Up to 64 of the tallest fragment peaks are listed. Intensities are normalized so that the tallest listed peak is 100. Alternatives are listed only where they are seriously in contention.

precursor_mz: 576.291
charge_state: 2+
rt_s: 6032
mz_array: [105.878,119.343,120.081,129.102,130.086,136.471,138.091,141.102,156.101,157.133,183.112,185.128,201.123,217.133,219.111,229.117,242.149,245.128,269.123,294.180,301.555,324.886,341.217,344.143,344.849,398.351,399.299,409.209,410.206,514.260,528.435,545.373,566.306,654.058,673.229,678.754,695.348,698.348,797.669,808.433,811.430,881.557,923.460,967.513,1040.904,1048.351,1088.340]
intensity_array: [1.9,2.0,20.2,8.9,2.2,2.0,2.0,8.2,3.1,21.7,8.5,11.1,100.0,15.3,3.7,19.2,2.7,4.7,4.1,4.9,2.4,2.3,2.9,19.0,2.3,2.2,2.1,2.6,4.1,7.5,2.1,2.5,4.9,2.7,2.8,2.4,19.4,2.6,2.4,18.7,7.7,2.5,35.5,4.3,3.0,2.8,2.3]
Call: DLDIERPFF
Posterior probability: 0.99
Other contenders: nothing close
PTMs: none
Elemental formula: C54H78N12O16
Bond coverage: 5 of 8
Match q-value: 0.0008
Specificity: one end was not made by the enzyme
Peak labels: [(120.08, "Imm-F"), (201.12, "a(2)"), (217.13, "internal PF-CO"), (229.12, "b(2)"), (245.13, "internal PF"), (344.14, "b(3)"), (410.21, "y(3)"), (514.26, "internal DIER"), (566.31, "y(4)"), (695.35, "y(5)"), (808.43, "y(6)"), (923.46, "y(7)")]

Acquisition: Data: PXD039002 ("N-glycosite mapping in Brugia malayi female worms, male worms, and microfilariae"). This sample is of Brugia malayi origin. The sample: material: whole worms; time: adult female; treatment: PNGase F deglycosylation in 18O water; extract: total tryptic peptides (no enrichment). The peptides come from proteins digested with trypsin. The measurements used Q Exactive as the mass spectrometer and HCD for fragmentation.